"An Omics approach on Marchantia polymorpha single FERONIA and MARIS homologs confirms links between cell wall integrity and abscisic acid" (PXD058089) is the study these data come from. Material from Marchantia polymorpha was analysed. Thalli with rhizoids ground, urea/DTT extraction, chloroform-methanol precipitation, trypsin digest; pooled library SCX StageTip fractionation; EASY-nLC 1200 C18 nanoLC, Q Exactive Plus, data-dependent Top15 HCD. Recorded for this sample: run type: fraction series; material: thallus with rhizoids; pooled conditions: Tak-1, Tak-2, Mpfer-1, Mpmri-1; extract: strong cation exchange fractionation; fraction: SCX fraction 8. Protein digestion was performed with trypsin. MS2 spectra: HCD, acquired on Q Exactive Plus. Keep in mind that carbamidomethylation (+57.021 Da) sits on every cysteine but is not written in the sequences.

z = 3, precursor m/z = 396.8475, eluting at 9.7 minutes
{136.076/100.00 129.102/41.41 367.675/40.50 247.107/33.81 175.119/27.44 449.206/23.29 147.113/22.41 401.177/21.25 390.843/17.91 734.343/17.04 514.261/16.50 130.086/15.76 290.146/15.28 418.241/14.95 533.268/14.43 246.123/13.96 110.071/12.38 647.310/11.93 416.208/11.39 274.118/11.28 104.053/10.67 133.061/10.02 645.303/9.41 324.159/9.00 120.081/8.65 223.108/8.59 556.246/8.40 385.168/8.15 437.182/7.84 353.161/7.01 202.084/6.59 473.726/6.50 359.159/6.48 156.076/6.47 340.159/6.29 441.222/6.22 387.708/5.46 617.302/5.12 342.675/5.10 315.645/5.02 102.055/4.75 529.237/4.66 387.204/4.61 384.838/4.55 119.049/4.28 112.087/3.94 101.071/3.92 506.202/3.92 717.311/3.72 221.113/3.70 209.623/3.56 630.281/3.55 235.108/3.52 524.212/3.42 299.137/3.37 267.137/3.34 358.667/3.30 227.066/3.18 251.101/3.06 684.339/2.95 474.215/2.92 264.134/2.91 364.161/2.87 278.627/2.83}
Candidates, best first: {"QYYSNDKDR": "very high, 99%"}
Modifications: none
Molecular formula: C50H73N15O19
Calculated monoisotopic mass: 1187.5207 Da
Precursor mass error: -0.0 ppm
Share of listed intensity explained: 51%
Cleavages seen: 7 of 8
Source protein: 2-oxoglutarate dehydrogenase, mitochondrial (AXG93_4188s1010, A0A176WDE6)
Position in protein: 400-408
Species: Marchantia polymorpha
Stretches of unproven order: Q1-Y2
Identified fragments: 136.076 imm Y | 367.675 y6++ | 175.119 y1+ | 449.206 y7++ | 390.843 parent-H2O+++ | 734.343 y6+ | 290.146 y2+ | 418.241 y3+ | 533.268 y4+ | 647.310 y5+ | 274.118 b2-H2O+ | 324.159 y5++ | 223.108 int(YS-CO) | 437.182 b3-H2O+ | 359.159 y6-NH3++ | 315.645 y5-NH3++ | 112.087 imm R-NH3 | 101.071 a1+ | 717.311 y6-NH3+ | 209.623 y3++ | 630.281 y5-NH3+ | 524.212 b4-H2O+ | 267.137 y4++ | 358.667 y6-H2O++ | 251.101 int(YS) | 264.134 a2+